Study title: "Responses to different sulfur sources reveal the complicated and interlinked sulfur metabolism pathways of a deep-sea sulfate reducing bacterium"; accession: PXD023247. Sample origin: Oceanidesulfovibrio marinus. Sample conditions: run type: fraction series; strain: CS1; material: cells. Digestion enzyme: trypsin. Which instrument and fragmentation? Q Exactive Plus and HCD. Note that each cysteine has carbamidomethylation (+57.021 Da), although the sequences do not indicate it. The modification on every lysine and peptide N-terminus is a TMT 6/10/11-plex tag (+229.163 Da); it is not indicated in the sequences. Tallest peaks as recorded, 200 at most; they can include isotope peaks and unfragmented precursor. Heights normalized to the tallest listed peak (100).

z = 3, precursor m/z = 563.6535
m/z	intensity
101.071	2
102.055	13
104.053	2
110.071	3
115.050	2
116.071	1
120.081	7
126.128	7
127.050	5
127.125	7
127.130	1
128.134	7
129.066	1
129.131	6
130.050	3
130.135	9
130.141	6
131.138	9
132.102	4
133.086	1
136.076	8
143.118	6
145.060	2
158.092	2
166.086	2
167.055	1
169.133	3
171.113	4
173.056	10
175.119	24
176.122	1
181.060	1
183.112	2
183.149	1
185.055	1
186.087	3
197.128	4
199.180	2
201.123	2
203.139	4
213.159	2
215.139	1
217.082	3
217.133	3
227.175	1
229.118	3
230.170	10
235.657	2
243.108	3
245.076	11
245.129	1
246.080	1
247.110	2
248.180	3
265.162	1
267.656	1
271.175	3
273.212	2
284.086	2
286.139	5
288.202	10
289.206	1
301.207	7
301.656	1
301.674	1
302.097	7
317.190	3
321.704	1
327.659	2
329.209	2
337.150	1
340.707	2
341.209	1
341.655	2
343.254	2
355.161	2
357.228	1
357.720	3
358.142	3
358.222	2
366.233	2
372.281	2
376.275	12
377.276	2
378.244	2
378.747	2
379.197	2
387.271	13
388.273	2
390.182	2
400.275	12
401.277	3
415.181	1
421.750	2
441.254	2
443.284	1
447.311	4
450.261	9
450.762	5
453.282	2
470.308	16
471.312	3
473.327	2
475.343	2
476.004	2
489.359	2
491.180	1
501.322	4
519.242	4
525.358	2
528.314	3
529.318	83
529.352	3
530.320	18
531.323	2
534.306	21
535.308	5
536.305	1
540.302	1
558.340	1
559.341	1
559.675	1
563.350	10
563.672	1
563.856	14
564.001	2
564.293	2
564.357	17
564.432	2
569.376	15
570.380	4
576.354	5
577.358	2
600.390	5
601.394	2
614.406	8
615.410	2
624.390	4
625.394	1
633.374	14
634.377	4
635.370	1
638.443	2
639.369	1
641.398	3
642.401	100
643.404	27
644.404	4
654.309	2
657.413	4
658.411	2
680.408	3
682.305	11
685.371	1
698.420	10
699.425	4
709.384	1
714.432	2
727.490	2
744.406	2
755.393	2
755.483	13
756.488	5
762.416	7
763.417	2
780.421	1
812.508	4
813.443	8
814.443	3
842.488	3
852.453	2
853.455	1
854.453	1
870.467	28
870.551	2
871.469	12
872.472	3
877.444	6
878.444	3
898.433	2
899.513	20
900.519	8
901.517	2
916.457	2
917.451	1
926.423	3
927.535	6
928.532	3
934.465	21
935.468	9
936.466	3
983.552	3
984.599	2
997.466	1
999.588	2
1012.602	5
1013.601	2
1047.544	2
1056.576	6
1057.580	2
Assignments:
- 175.119: y1 +R
- 288.202: y2 +L
- 387.271: y3 +V
- 534.306: y4 +M(ox)
- 267.656: y4(2+)
- 633.374: y5 +V
- 317.190: y5(2+)
- 762.416: y6 +E
- 877.444: y7 +D
- 934.465: y8 +G
- 1047.544: y9 +L
- 301.207: b1 +A
- 400.275: b2 +V
- 529.318: b3 +E
- 642.401: b4 +L
- 755.483: b5 +L
- 812.508: b6 +G
- 927.535: b7 +D
- 1056.576: b8 +E
- 158.092: y1-17
- 271.175: y2-17
- 470.308: y4-64
- 235.657: y4-64(2+)
- 569.376: y5-64
- 698.420: y6-64
- 744.406: y6-18
- 813.443: y7-64
- 870.467: y8-64
- 916.457: y8-18
- 983.552: y9-64
- 624.390: b4-18
- 273.212: a1
- 372.281: a2
- 501.322: a3
- 614.406: a4
- 727.490: a5
- 143.118: LG-28 internal
- 145.060: GD-28 internal
- 171.113: LG internal
- 173.056: GD internal
- 199.180: LL-28 internal
- 201.123: VE-28 internal
- 213.159: VL internal
- 217.082: DE-28 internal
- 227.175: LL internal
- 229.118: VE internal
- 245.076: DE internal
- 247.110: VM(ox) internal
- 284.086: GDE-18 internal
- 286.139: LGD internal
- 302.097: GDE internal
- 415.181: LGDE internal
- 491.180: DEVM(ox) internal
- 102.055: E immonium
- 104.053: M immonium
- 230.170: cleaved tag
- 126.128: reporter ion
- 127.125: reporter ion
- 127.130: reporter ion
- 128.134: reporter ion
- 129.131: reporter ion
- 130.135: reporter ion
- 130.141: reporter ion
- 131.138: reporter ion
- 176.122: y1 M+1
- 246.080: DE internal M+1
- 289.206: y2 M+1
- 388.273: y3 M+1
- 401.277: b2 M+1
- 471.312: y4-64 M+1
- 530.320: b3 M+1
- 531.323: b3 M+2
- 535.308: y4 M+1
- 570.380: y5-64 M+1
- 615.410: a4 M+1
- 625.394: b4-18 M+1
- 634.377: y5 M+1
- 643.404: b4 M+1
- 644.404: b4 M+2
- 699.425: y6-64 M+1
- 756.488: b5 M+1
- 763.417: y6 M+1
- 814.443: y7-64 M+1
- 871.469: y8-64 M+1
- 872.472: y8-64 M+2
- 878.444: y7 M+1
- 928.532: b7 M+1
- 935.468: y8 M+1
- 936.466: y8 M+2
- 1057.580: b8 M+1
Top hit: AVELLGDEVM(ox)VLR
Posterior probability: 99%
Other candidates: nothing close
Modifications: oxidation on M10
Elemental formula: C71[13C]4H130N17[15N]O23S
Monoisotopic mass: 1687.9381 Da
Intensity explained: 69%
Cleavages seen: 12 of 12
Precursor neutral mass: 1687.939 Da